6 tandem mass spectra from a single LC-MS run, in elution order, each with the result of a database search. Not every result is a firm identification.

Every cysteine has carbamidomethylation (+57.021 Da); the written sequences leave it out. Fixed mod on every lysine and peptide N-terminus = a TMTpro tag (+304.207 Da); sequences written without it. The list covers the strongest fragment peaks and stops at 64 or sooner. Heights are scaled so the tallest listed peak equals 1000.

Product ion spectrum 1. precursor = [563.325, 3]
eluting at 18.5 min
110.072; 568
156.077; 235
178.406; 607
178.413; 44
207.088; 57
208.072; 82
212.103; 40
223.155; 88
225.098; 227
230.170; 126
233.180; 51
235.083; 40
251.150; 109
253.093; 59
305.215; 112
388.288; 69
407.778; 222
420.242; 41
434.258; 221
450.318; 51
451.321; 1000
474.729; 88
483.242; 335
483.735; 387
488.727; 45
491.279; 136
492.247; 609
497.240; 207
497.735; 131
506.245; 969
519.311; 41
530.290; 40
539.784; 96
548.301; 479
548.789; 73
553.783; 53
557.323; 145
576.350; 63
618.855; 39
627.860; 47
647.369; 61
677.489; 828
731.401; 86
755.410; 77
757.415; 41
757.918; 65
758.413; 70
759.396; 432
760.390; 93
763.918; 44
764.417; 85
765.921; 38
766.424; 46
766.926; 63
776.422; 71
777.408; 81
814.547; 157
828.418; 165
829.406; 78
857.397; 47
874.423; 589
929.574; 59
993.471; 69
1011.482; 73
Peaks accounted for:
451.321: y1
677.489: y3
814.547: y4
407.778: y4^2+
929.574: y5
627.860: y9^2+
434.258: b1
491.279: b2
548.301: b3
759.396: b5
874.423: b6
1011.482: b7
506.245: b7^2+
530.290: b3-18
857.397: b6-17
993.471: b7-18
497.240: b7-18^2+
497.735: b7-17^2+
553.783: b8-18^2+
731.401: a5
557.323: p-18^3+
212.103: int. PN
223.155: int. HL-28
225.098: int. N[Deamidated]H-28
251.150: int. HL
253.093: int. N[Deamidated]H
110.072: immonium H
305.215: cleaved tag
Proposed peptide: EGGPNN[Deamidated]HLLK
ID confidence: fairly high
Next best: EGGPN[Deamidated]NHLLK (very low)
These differ only in where the modification sits.
Mods: deamidation on N6
Monoisotopic mass: 1686.9550 Da
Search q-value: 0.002
Taxon: Homo sapiens
Residues the ladder does not order: P4-N5

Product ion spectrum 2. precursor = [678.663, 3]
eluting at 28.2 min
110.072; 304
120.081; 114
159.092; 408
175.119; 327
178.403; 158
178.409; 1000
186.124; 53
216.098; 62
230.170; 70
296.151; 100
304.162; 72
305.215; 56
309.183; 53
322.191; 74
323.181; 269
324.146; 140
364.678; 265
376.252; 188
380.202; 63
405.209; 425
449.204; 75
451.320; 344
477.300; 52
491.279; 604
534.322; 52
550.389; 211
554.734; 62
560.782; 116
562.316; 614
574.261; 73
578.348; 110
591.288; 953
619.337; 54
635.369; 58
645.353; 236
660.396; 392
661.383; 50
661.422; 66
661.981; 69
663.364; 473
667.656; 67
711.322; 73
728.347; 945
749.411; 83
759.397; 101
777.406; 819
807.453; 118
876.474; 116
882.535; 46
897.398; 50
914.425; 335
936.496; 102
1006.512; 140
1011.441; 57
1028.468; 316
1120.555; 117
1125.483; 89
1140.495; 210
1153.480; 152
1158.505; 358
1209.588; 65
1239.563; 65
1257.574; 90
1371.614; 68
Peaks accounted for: none made
Proposed peptide: no reliable match

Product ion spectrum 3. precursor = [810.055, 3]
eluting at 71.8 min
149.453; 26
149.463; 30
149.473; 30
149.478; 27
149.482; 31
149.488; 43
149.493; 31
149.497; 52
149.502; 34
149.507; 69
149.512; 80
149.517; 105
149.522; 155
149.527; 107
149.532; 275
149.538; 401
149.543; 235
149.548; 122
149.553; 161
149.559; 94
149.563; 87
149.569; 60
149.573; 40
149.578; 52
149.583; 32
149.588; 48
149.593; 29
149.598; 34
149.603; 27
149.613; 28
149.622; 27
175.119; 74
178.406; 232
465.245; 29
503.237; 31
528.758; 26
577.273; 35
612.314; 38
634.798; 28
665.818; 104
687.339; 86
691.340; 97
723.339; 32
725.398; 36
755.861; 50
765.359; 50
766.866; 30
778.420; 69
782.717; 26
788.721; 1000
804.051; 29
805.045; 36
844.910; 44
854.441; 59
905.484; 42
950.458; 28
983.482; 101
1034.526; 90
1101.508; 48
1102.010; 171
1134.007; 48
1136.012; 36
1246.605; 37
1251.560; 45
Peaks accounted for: none made
Proposed peptide: unassigned

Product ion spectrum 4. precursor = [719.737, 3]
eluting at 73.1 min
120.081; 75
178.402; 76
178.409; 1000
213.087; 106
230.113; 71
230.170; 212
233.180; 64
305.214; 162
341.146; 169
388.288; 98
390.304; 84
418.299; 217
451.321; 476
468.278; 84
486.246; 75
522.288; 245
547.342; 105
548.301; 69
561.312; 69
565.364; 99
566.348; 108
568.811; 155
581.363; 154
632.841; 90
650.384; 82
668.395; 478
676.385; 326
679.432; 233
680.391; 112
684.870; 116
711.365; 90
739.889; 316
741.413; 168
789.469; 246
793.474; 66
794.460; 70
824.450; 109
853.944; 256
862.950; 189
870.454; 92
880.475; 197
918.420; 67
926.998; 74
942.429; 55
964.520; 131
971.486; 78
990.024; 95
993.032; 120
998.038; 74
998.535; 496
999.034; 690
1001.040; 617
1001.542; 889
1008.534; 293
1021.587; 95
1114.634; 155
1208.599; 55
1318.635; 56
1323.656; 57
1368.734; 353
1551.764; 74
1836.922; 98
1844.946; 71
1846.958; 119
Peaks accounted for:
451.321: y1
566.348: y2
679.432: y3
794.460: y4
1021.587: y6
1368.734: y9
684.870: y9^2+
741.413: y10^2+
870.454: y12^2+
418.299: b1
547.342: b2
676.385: b3
789.469: b4
390.304: a1
305.214: cleaved tag
Proposed peptide: IEEIPLDQVDIDK, carrying a sodium ion in place of a proton (+21.982 Da) at an undetermined site
ID confidence: fairly high
Next best: nothing close
Taxon: Homo sapiens

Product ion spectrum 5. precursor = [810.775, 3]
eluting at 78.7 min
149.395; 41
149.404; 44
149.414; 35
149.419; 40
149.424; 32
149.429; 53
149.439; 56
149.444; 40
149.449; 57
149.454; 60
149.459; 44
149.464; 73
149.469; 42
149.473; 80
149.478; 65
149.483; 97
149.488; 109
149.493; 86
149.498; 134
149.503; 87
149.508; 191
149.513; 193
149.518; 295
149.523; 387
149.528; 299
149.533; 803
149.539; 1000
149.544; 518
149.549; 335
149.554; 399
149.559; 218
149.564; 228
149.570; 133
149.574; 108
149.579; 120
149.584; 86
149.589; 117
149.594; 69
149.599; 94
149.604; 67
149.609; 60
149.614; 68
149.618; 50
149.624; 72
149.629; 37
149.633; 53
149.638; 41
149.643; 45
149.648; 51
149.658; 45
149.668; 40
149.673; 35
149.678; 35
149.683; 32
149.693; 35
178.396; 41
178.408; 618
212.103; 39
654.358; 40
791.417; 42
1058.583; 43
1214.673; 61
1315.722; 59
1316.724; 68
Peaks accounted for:
1058.583: y9
1214.673: y11
1315.722: y12
654.358: b2
791.417: b3
1316.724: y12 M+1
Proposed peptide: W[Oxidation]FHPNITGVEAENLLLTR
ID confidence: low
Next best: nothing close

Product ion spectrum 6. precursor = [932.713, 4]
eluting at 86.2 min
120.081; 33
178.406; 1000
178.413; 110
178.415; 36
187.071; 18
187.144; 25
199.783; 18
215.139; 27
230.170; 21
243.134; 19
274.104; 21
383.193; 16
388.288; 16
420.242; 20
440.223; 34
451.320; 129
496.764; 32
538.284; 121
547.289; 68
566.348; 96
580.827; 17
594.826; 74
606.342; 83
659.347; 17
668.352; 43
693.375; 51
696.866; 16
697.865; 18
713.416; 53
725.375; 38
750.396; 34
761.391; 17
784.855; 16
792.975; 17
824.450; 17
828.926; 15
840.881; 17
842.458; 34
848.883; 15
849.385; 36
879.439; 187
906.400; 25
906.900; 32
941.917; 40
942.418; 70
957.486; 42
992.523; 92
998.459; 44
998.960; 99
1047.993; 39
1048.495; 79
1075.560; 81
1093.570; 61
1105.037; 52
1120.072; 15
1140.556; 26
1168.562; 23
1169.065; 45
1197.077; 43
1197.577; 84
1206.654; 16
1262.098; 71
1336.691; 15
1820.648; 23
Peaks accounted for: none made
Proposed peptide: no confident match

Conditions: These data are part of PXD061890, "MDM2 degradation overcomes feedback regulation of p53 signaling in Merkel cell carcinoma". Biological source: Homo sapiens. The study tests whether degrading MDM2 (KTX-049, KT-253) activates p53 more potently than inhibiting it (DS-3032) in Merkel cell carcinoma. In this dataset, virus-positive MCC cell lines MKL-1 and WaGa were treated in triplicate with DMSO, KTX-049 or DS-3032 for 1 or 24 h. Their proteomes were profiled by TMT multiplexing, with each run being one fraction of a cell-line plex. The protease here was trypsin. The spectra come from Orbitrap Fusion Lumos, and fragmentation was by HCD.